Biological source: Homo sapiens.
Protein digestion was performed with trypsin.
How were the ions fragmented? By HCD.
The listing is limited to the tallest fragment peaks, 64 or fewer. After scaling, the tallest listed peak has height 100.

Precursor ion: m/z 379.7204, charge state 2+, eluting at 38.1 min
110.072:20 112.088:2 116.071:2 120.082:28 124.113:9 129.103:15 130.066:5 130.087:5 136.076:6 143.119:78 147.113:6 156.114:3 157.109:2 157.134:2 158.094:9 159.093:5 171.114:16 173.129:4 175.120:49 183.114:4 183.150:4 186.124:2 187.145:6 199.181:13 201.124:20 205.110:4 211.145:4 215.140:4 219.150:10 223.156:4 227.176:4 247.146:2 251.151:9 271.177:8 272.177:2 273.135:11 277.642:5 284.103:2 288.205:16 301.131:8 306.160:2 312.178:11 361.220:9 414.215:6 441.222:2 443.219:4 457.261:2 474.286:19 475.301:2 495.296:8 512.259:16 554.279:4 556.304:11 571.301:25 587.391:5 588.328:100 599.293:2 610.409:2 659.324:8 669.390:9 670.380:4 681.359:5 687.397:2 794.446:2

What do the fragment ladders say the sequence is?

Precursor neutral mass is 757.426 Da (m/z 379.7204, charge state 2+).

We read the y series from the C-terminus, starting from water plus a proton (19.018):
y1 175.120: +156.102 = R
y2 288.205: +113.085 = L/I
y3 474.286: +186.081 = W
y4 588.328: +114.042 = N
y5 687.397: +99.069 = V
Delta mass, final y ion to intact peptide (MH+): 71.04 = A

So the match is AVNWLR, and its mass works out to 757.424 Da. The masses do not tell L from I, so that choice is not read from the ladders.

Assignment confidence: confident
Labelled peaks: R-NH3 immonium at 112.088, a2 at 143.119, y1-H2O at 157.109, y1-NH3 at 158.094, W immonium at 159.093, b2 at 171.114, y1 at 175.120, y2-NH3 at 271.177, NW-CO internal at 273.135, y2 at 288.205, NW internal at 301.131, NWL internal at 414.215, y3-NH3 at 457.261, y3 at 474.286, y4-NH3 at 571.301, y4 at 588.328, y5 at 687.397